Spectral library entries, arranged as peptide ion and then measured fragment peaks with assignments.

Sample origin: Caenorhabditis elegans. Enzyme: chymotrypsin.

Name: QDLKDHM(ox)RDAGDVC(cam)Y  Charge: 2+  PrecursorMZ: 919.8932
181.061 7
198.087 11
216.098 10 a2
226.082 33 b2-H2O
232.112 5
242.186 11
244.093 48 b2
260.106 13
279.080 12
296.106 12
324.101 22 y2-H2O
339.167 12 b3-H2O
342.112 59 y2
357.177 14 b3
357.214 6 internal-DLK
467.262 9 b4-H2O
492.233 5
515.222 5
582.290 15 b5-H2O
598.260 11
658.804 27
690.803 10 b12-H2O++
692.339 9
718.295 6
720.333 10 b6-NH3
735.319 35
799.319 11
850.345 29
878.889 8
914.343 9
955.395 13 y8
966.426 5
978.442 17
1012.426 7
1038.434 17 y9-CH4SO
1074.501 10
1091.524 27 b9-CH4SO
1127.451 5
1127.547 10
1138.506 10 b9-NH3
1155.522 19 b9
1175.490 51 y10-CH4SO
1239.488 8 y10
1290.517 32 y11-CH4SO
1299.584 15
1316.600 8
1317.587 100
1334.610 33 b12-CH4SO
1363.569 12
1381.589 27 b12-NH3
1398.614 13 b12
1416.654 20
1418.622 15 y12-CH4SO
1433.674 6 b13-CH4SO
1480.653 5 b13-NH3
1485.687 9
1531.696 9 y13-CH4SO
1548.697 11
1558.681 5
1576.694 10
1594.707 5
1739.756 6
1757.769 25
1821.769 6
Match probability: 99%

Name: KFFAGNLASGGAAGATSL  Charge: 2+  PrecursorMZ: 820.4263
143.082 8 internal-AA
155.082 12 internal-AT-H2O
161.092 22 internal-TS-CO
171.076 27 internal-TS-H2O
173.092 8 internal-AT
173.128 15
189.087 51 internal-TS
200.104 9 internal-GAA
202.082 10 internal-SGG
212.103 21 internal-GAT-H2O
219.134 69 y2
230.114 21 internal-GAT
231.149 10
242.114 10
257.125 10 internal-GGAA
263.140 13
269.125 8
273.119 12 internal-ASGG
276.171 8 b2
283.141 14
295.144 12 internal-FF
299.135 27
301.151 11 internal-AGAT
320.182 17 y3
326.146 12
328.198 8
344.158 10
356.193 13 internal-AGNL
366.180 8 internal-FFA
370.172 15
373.209 8 y4-H2O
383.169 12
397.184 9
401.178 8
412.220 11
423.240 12 b3
430.230 10 y5-H2O
454.204 13
472.217 15
494.277 16 b4
501.267 13 y6-H2O
503.264 10
529.280 10
538.783 9
551.298 13 b5
557.272 8
616.316 13 b14-H2O++
648.317 11 b6-NH3
665.343 17 b6
750.429 11 a7
761.400 14 b7-NH3
778.426 35 b7
804.444 12
832.439 19 b8-NH3
849.463 47 b8
936.494 20 b9
1050.539 100 b11
1093.570 29
1103.564 11 b12-H2O
1121.576 89 b12
1192.613 39 b13
1249.632 24 b14
1292.677 10 a15
1320.670 28 b15
Match probability: 99%